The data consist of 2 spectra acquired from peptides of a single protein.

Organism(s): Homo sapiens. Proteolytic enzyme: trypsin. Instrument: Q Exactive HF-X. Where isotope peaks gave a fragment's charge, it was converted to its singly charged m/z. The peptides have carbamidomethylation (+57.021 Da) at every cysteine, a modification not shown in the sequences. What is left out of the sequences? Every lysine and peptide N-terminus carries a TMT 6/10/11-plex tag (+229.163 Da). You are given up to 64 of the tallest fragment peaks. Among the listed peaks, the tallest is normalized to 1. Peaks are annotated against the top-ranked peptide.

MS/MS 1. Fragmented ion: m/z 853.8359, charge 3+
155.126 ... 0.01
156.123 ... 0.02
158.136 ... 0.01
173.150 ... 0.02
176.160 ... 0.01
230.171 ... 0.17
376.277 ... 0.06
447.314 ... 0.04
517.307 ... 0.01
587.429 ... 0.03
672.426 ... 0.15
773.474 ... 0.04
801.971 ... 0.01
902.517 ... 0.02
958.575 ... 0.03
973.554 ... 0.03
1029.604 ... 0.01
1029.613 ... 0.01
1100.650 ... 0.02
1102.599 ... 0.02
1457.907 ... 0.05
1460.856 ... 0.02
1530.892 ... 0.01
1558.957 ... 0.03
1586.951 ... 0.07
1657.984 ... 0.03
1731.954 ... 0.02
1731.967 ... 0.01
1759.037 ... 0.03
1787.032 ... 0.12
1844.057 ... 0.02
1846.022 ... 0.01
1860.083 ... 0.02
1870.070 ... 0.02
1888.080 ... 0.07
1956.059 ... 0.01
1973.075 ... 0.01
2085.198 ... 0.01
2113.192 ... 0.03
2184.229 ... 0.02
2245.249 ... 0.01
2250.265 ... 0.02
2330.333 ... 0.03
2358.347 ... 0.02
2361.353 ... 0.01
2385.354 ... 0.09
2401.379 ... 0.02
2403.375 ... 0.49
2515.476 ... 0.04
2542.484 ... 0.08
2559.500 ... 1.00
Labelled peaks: intact tag at 230.171, y1 at 376.277, y2 at 447.314, b1 at 587.429, y4 at 672.426, y5 at 773.474, y6 at 902.517, b4 at 958.575, y7 at 973.554, b5 at 1029.613, b6 at 1100.650, y8 at 1102.599, b7 at 1457.907, y10 at 1530.892, a8 at 1558.957, b8 at 1586.951, b9 at 1657.984, a10 at 1759.037, b10 at 1787.032, a11 at 1860.083, b11-18 at 1870.070, b11 at 1888.080, y14-17 at 1956.059, y14 at 1973.075, a13 at 2085.198, b13 at 2113.192, b14 at 2184.229, precursor at 2559.500
Peptide call: KQNEAAKEAETPQAK [0.99]

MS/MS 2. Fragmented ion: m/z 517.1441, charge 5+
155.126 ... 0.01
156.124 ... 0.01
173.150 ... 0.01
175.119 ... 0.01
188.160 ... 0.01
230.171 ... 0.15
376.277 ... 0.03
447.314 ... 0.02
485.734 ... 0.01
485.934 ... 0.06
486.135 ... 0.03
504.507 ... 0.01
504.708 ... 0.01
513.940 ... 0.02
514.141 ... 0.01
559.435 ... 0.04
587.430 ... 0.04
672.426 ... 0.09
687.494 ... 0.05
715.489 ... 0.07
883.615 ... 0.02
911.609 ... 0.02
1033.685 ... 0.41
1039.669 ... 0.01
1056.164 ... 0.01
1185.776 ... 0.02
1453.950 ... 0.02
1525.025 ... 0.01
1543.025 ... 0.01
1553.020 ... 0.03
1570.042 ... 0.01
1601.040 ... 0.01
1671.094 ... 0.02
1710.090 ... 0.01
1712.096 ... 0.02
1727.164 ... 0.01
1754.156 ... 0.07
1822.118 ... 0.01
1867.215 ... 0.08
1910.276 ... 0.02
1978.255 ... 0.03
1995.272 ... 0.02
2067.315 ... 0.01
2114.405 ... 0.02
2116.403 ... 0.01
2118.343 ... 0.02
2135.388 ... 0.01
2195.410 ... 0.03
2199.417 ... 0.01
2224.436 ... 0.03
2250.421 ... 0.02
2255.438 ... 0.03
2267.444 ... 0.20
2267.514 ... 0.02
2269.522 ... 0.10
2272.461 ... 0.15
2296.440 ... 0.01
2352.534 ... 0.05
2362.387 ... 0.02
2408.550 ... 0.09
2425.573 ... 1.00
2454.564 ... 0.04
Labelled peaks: intact tag at 230.171, y1 at 376.277, y2 at 447.314, a1 at 559.435, b1 at 587.430, y4 at 672.426, a2 at 687.494, b2 at 715.489, a4 at 883.615, b4 at 911.609, b5 at 1039.669, y7 at 1185.776, b7 at 1453.950, a8 at 1525.025, y8 at 1543.025, b8 at 1553.020, y9 at 1671.094, y11 at 1867.215, b9 at 1910.276, y12-17 at 1978.255, y12 at 1995.272, b11 at 2135.388
Peptide call: KQPVQKGVKPQAK [0.99]

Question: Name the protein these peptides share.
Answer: Nucleolar and coiled-body phosphoprotein 1 (NOLC1, Q14978).

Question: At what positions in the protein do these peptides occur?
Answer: KQPVQKGVKPQAK (143-155), KQNEAAKEAETPQAK (587-601).

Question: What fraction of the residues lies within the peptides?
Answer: 28 of 699 residues; coverage 4%.